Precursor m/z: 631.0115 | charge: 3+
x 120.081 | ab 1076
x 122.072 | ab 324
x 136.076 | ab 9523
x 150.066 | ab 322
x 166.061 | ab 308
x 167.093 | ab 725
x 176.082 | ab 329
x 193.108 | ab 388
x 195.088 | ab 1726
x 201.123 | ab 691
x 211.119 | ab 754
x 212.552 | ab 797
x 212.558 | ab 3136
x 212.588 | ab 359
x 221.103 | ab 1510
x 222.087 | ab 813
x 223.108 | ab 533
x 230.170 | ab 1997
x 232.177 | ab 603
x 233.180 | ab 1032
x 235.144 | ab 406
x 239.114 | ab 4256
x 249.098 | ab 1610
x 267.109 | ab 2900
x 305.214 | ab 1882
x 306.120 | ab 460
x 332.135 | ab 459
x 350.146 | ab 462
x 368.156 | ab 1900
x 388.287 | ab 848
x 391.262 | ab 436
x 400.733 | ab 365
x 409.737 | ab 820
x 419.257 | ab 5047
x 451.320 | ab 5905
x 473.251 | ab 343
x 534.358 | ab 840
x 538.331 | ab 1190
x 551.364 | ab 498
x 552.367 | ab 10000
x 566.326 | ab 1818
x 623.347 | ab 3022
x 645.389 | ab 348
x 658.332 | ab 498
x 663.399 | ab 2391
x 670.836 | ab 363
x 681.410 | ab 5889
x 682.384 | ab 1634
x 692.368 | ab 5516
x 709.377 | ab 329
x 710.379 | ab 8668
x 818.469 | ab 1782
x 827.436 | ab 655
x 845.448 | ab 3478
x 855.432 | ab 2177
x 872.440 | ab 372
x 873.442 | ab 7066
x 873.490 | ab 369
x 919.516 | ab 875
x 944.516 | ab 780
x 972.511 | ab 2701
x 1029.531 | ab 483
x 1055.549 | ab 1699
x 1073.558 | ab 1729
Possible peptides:
#1 [+304.2071]-NFGSYVTHETK[+304.2071]	99%
Chemical formula: C73[13C]14H133N17[15N]4O25
Theoretical neutral mass: 1890.0133 Da
Precursor error: -0.3 ppm
Cleavages seen: 10 of 10
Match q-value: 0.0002
Fragment ions: 451.320 is y1, 552.367 is y2, 681.410 is y3, 818.469 is y4, 409.737 is y4++, 919.516 is y5, 419.257 is b1, 566.326 is b2, 623.347 is b3, 710.379 is b4, 873.442 is b5, 972.511 is b6, 1073.558 is b7, 534.358 is y2-H2O, 663.399 is y3-H2O, 400.733 is y4-H2O++, 692.368 is b4-H2O, 855.432 is b5-H2O, 1055.549 is b7-H2O, 391.262 is a1, 538.331 is a2, 682.384 is a4, 845.448 is a5, 944.516 is a6, 201.123 is int VT, 211.119 is int TH-CO, 221.103 is int TH-H2O, 239.114 is int TH, 249.098 is int HE-H2O, 267.109 is int HE, 350.146 is int THE-H2O, 368.156 is int THE, 120.081 is immonium F, 136.076 is immonium Y, 305.214 is whole tag

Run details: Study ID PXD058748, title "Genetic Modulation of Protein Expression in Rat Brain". The sample derives from Rattus norvegicus. Sample conditions: material: whole brain. The proteins had been digested by trypsin. Fragment spectra were generated by HCD and measured on Orbitrap Fusion.